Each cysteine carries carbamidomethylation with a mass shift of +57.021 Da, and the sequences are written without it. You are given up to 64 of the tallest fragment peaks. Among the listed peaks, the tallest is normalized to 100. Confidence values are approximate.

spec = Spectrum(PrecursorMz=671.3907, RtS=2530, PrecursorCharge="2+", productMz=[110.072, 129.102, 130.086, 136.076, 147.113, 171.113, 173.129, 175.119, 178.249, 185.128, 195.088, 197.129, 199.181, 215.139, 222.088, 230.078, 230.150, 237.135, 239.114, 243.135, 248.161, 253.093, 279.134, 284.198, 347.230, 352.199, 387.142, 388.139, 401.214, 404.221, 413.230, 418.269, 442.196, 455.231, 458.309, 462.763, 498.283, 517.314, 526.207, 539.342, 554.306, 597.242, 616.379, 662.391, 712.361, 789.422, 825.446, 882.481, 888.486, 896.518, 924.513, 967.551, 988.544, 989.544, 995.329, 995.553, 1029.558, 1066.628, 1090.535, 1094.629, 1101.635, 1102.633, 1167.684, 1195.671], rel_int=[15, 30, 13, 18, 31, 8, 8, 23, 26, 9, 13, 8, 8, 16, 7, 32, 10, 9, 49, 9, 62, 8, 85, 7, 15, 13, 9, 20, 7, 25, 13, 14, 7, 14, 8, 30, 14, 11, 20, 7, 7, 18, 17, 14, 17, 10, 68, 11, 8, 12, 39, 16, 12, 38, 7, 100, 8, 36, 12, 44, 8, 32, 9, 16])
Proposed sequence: RPEDITLVAVTK
Match confidence: 99%
Error: +0.4 ppm
Matched intensity: 51%
Bonds covered: 6 of 11
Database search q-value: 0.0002
Measured neutral mass: 1340.767 Da
Order not fixed by the main ion series: R1-T6
Interpreted peaks: y1 147.113, y2 248.161, y3 347.230, y4 418.269, b6 712.361, b7 825.446, b7^2 413.230, b8 924.513, b8^2 462.763, b9 995.553, b9^2 498.283, b10 1094.629, b11 1195.671, y1-H2O 129.102, y1-NH3 130.086, y2-H2O 230.150, y11-H2O 1167.684, b2-NH3 237.135, b7-H2O^2 404.221, a8 896.518, a10 1066.628, p-H2O^2 662.391, internal-VA 171.113, internal-IT-H2O 197.129, internal-IT 215.139, internal-LVA 284.198

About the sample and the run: Sample source (organism): Moorella thermoacetica ATCC 39073. The sample: strain: ATCC 39073. The protein sample was treated with trypsin for digestion. Instrument: Orbitrap Fusion Lumos; fragmentation: HCD.